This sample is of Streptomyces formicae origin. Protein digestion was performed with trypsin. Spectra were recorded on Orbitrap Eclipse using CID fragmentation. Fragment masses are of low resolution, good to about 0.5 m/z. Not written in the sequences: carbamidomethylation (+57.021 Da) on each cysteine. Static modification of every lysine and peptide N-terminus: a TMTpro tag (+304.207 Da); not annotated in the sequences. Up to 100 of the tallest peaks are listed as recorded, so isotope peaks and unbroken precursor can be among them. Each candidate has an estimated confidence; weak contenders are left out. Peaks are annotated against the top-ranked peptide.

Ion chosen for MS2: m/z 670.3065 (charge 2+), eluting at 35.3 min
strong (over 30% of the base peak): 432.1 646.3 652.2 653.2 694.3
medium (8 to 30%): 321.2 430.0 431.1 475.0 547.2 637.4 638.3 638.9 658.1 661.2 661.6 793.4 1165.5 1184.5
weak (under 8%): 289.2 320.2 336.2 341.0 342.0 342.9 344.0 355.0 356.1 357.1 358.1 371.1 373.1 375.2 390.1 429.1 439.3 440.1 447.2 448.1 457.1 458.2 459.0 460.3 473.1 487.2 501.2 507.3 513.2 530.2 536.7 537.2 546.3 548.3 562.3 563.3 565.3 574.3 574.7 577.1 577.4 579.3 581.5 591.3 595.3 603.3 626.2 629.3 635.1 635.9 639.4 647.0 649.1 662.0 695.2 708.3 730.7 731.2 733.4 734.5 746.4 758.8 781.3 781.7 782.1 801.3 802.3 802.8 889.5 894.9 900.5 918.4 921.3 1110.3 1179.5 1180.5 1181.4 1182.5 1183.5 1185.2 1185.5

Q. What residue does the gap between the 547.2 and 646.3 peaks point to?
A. A residue mass of 99.1, that of valine (V), matches the observed gap of 99.1.

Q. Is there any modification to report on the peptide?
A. No, there is none to report.

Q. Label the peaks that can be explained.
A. 547.2 y4+ | 646.3 y5+ +V | 579.3 b2+ +NC | 694.3 b3+ +D | 793.4 b4+ +V | 1165.5 b7+ +PCD | 432.1 y3-H2O+ | 530.2 y4-NH3+ | 629.3 y5-NH3+ | 562.3 b2-NH3+ | 661.2 p-H2O++ | 548.3 y4+ isotope | 695.2 b3+ isotope

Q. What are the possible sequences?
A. NCDVPCDR
Probability: 0.98

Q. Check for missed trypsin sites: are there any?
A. No missed sites.